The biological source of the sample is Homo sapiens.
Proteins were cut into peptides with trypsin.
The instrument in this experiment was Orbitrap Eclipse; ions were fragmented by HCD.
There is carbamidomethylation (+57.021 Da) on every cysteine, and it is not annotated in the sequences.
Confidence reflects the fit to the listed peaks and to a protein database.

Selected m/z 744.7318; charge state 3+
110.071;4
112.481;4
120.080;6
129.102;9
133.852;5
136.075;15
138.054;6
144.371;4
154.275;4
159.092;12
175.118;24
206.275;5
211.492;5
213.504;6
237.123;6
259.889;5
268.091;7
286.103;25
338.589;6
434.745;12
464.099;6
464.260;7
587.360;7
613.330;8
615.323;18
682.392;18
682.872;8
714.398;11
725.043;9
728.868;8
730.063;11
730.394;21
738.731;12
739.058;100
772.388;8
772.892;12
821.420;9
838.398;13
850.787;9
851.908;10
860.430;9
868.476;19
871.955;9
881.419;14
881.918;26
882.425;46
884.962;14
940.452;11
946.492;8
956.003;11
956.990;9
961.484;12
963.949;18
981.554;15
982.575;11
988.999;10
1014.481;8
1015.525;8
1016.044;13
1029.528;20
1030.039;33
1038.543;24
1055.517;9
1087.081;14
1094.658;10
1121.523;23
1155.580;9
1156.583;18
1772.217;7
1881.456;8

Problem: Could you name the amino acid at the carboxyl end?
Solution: R (arginine).

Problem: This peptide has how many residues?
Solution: Residue count: 19.

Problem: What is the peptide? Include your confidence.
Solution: RVNQAIWLLCTGAREAAFR (confidence 0.99)

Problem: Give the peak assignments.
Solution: parent-NH3 3+ 739.06, y18-NH3 2+ 1030.04, y1 175.12, y18 2+ 1038.54, y10-NH3 1121.52, b18 2+ 1029.53, b7 868.48, b6 682.39, b8 981.55, b15 2+ 884.96, immonium W 159.09, b7 2+ 434.75, parent-H2O 3+ 738.73, y9-NH3 961.48, b17 2+ 956.00, y17 2+ 989.00, b9 1094.66, y8-NH3 860.43, y12 2+ 682.87, y4 464.26, b2-NH3 2+ 120.08

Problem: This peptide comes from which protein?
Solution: Small ribosomal subunit protein uS7 (RPS5, P46782), residues 146 to 164.